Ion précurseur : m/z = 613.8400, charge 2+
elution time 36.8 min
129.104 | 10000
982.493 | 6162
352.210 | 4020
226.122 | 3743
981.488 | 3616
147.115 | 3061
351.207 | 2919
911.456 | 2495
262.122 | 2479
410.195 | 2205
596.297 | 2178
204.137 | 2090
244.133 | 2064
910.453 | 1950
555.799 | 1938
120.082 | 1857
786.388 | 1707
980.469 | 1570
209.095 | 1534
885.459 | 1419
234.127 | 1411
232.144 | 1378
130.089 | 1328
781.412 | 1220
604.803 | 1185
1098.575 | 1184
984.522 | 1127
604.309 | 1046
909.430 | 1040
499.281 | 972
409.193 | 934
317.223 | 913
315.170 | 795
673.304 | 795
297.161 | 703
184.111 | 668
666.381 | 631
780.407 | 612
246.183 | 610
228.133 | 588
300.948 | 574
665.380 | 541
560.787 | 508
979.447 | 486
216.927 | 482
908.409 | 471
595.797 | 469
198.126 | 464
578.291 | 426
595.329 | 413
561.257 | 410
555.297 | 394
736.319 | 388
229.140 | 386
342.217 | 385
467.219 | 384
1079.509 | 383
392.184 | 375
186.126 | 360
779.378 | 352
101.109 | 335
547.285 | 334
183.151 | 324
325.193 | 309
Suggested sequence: KNVVLYYDGR - strong
Theoretical neutral mass: 1225.6455 Da
Intensity explained: 14%
Backbone bonds with an ion: 6 of 9
Peak identities: b2-NH3 at 226.122 | y6 at 786.388 | y7 at 885.459 | y2 at 232.144 | y9 at 1098.575 | y8 at 984.522 | y5 at 673.304 | b3 at 342.217 | a1 at 101.109 | b3-NH3 at 325.193

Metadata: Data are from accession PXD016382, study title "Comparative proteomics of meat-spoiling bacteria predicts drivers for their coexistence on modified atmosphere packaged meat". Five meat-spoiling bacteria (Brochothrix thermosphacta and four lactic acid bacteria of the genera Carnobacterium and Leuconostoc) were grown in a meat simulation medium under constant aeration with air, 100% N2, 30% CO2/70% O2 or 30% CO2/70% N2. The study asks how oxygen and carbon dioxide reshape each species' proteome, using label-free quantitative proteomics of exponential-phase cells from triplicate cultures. Experimental condition: material: bacterial cells; medium: meat simulation medium; time: exponential growth phase. Digestion: trypsin. Acquisition: HCD on Q Exactive HF-X.